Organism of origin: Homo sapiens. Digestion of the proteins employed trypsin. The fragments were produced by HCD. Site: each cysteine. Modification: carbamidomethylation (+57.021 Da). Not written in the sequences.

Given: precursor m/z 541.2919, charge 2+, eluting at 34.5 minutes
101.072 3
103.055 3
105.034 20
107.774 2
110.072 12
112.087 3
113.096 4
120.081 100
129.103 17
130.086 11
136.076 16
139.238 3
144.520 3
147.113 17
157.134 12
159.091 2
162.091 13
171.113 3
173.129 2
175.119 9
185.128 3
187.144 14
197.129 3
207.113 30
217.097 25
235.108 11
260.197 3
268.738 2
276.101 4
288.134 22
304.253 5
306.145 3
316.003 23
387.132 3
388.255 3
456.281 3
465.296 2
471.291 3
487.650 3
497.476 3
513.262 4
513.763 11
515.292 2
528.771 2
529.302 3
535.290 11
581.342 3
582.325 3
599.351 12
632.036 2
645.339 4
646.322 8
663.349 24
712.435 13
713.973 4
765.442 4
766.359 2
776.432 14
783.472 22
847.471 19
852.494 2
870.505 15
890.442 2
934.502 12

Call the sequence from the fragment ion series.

Neutral mass 1080.569 Da (precursor m/z 541.2919, 2+).

y ions: C-terminus first, starting mass water plus a proton (19.018):
y1 147.113: +128.095 = K
y2 260.197: +113.084 = L/I
y3 388.255: +128.058 = Q
y4 535.290: +147.035 = M(+15.99)
y5 663.349: +128.059 = Q
y6 776.432: +113.083 = L/I
y7 847.471: +71.039 = A
y8 934.502: +87.031 = S
Delta mass, final y ion to intact peptide (MH+): 147.07 = F

Here is the b series, read from the N-terminus and starting from a proton (1.007):
b2 235.108: +234.101 = a mass that would fit A + Y, or F + S, or H + P
b3 306.145: +71.037 = A

The sequence assigned to this spectrum is FSAIQM(ox)QLK, and its computed mass is 1080.564 Da. The masses do not tell L from I, so that choice is not read from the ladders.

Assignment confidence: 0.99
Peak identities: 147.11 y(1) +K, 260.20 y(2) +L, 388.26 y(3) +Q, 535.29 y(4) +M(ox), 663.35 y(5) +Q, 776.43 y(6) +I, 847.47 y(7) +A, 934.50 y(8) +S, 235.11 b(2) +FS, 306.15 b(3) +A, 129.10 y(1)-H2O, 130.09 y(1)-NH3, 471.29 y(4)-CH4SO, 599.35 y(5)-CH4SO, 646.32 y(5)-NH3, 712.44 y(6)-CH4SO, 783.47 y(7)-CH4SO, 870.51 y(8)-CH4SO, 217.10 b(2)-H2O, 288.13 b(3)-H2O, 207.11 a(2), 157.13 int(AI-CO), 185.13 int(AI), 276.10 int(QM(ox)), 101.07 imm(Q), 120.08 imm(F)